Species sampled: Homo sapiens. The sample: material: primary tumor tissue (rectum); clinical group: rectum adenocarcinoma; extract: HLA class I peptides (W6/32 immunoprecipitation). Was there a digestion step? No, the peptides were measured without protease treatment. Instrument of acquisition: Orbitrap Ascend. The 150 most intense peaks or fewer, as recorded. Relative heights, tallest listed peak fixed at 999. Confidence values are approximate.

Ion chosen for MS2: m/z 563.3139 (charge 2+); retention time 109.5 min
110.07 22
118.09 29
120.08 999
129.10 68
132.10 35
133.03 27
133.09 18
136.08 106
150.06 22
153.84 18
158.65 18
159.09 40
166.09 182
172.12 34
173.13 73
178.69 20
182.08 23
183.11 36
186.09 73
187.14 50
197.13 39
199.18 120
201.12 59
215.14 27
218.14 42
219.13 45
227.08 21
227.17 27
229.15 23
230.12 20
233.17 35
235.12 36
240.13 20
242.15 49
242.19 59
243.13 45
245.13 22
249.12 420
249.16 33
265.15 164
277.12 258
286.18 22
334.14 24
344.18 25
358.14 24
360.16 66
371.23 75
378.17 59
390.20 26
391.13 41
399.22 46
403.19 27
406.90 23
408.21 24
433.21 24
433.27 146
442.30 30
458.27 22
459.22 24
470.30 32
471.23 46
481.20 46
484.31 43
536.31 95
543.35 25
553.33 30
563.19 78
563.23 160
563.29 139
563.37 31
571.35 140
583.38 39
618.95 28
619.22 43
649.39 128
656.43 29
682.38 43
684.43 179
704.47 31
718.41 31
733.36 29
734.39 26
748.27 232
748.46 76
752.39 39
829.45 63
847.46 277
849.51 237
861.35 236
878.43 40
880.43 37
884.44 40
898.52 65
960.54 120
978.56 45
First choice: FETVLKEIF
Reliability: confident
Other contenders: nothing close
Elemental formula: C55H84N10O15 | Cleavages seen: 8 of 8 | Species: Homo sapiens | Stretches of unproven order: none
Fragment assignments:
Imm-F 120.08
y1 166.09
int TV-CO 173.13
int TV-H2O 183.11
int TV 201.12
int EI-CO 215.14
int LK 242.19
int EI 243.13
a2 249.12
b2 277.12
b3-H2O 360.16
int LKE 371.23
b3 378.17
y3-H2O 390.20
y3 408.21
int TVLK 442.30
b4-H2O 459.22
int VLKE 470.30
int LKEI 484.31
y4 536.31
y5 649.39
b6 718.41
y6 748.46
b7-H2O 829.45
b7 847.46
y7 849.51
b8 960.54
y8 978.56